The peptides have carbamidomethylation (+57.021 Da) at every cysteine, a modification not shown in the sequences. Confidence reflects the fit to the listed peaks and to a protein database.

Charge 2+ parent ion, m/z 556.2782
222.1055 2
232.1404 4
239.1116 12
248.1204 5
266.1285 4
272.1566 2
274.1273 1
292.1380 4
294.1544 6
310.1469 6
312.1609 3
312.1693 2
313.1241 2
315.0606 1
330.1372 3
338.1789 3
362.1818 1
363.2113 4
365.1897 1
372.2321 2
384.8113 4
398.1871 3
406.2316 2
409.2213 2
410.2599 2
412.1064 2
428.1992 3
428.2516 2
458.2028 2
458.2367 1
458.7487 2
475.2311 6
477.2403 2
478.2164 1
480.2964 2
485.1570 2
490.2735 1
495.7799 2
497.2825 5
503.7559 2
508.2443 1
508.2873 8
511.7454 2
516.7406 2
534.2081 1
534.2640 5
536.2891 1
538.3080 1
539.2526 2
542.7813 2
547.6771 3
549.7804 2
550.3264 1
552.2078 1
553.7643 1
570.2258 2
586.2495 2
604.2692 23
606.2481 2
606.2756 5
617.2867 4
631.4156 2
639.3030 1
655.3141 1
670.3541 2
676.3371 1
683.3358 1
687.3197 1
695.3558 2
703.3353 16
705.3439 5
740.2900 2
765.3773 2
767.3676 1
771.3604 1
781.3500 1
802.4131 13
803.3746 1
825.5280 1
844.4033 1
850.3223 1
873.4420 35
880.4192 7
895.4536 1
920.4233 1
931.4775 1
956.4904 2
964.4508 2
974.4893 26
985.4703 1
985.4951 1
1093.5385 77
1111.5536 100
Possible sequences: {"HTAVVEGADGR": "secure"}
Modified residues: none | Molecular formula: C45H74N16O17 | Precursor error: +0.1 ppm | Source protein: Peptidase family S41 protein (CCNA_00686, A0A0H3C4D5) | Protein positions: 199-209 | Taxon: Caulobacter vibrioides | Neutral mass: 1110.542 Da | Order taken from the database: G7-A8, G10-R11
Peaks accounted for: {"232.1404": "y2+", "239.1116": "b2+", "292.1380": "b3-H2O+", "310.1469": "b3+", "330.1372": "y3-NH3+", "409.2213": "b4+", "458.2028": "y5-NH3+", "475.2311": "y5+", "480.2964": "a5+", "490.2735": "b5-H2O+", "508.2873": "b5+", "586.2495": "y6-H2O+", "604.2692": "y6+", "676.3371": "b7-H2O+", "703.3353": "y7+", "765.3773": "b8+", "802.4131": "y8+", "873.4420": "y9+", "880.4192": "b9+", "956.4904": "y10-H2O+", "974.4893": "y10+", "1111.5536": "parent+"}

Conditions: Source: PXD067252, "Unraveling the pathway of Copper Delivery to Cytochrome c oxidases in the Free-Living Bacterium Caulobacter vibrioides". Organism: Caulobacter vibrioides NA1000. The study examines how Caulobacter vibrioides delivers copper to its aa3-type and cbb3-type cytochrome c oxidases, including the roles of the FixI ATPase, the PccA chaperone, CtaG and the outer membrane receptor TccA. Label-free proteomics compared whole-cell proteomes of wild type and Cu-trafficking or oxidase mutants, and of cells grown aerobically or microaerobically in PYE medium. The enzyme used for digestion was trypsin. Acquired on timsTOF Pro.